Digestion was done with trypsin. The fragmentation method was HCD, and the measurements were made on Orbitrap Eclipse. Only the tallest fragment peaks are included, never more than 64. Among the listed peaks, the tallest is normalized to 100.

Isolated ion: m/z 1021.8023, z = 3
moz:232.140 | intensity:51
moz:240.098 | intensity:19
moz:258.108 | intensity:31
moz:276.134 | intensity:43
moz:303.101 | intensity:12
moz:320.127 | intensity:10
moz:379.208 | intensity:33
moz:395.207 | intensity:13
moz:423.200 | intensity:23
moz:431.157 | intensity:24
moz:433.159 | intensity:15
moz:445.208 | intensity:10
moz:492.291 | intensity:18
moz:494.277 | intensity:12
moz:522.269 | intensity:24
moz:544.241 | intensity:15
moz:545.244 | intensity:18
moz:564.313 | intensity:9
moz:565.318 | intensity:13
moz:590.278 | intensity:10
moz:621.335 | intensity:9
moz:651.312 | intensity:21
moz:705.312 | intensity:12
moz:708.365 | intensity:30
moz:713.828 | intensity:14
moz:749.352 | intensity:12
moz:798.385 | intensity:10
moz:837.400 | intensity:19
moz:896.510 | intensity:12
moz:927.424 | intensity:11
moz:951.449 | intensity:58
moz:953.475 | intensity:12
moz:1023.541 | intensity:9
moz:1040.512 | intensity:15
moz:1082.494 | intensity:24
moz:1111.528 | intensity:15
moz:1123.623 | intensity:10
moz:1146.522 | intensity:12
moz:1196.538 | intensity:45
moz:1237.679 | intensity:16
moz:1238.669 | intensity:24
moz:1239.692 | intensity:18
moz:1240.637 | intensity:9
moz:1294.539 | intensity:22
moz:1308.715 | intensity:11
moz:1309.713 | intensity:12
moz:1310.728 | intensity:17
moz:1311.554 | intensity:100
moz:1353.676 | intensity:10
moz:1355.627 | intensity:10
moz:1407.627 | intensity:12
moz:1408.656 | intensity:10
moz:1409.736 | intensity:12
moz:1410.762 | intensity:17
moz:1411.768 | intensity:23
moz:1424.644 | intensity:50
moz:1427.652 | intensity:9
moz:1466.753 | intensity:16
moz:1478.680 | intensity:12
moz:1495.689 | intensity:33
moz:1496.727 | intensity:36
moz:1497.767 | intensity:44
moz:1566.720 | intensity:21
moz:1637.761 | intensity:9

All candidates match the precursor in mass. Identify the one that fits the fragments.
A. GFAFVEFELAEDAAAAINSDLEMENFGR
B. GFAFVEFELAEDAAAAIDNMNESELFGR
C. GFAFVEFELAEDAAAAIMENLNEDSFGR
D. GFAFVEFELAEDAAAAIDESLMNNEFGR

GFAFVEFELAEDAAAAIDNMNESELFGR (B).

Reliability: 0.99
Ions assigned: 232.140 -> y2; 379.208 -> y3; 492.291 -> y4; 621.335 -> y5; 708.365 -> y6; 837.400 -> y7; 951.449 -> y8; 1082.494 -> y9; 1196.538 -> y10; 1311.554 -> y11; 1424.644 -> y12; 1495.689 -> y13; 1566.720 -> y14; 1637.761 -> y15; 276.134 -> b3; 423.200 -> b4; 522.269 -> b5; 651.312 -> b6; 798.385 -> b7; 927.424 -> b8; 1040.512 -> b9; 1111.528 -> b10; 1355.627 -> b12; 1294.539 -> y11-NH3; 1407.627 -> y12-NH3; 1408.656 -> b13-H2O; 395.207 -> a4; 494.277 -> a5; 258.108 -> int(DAA)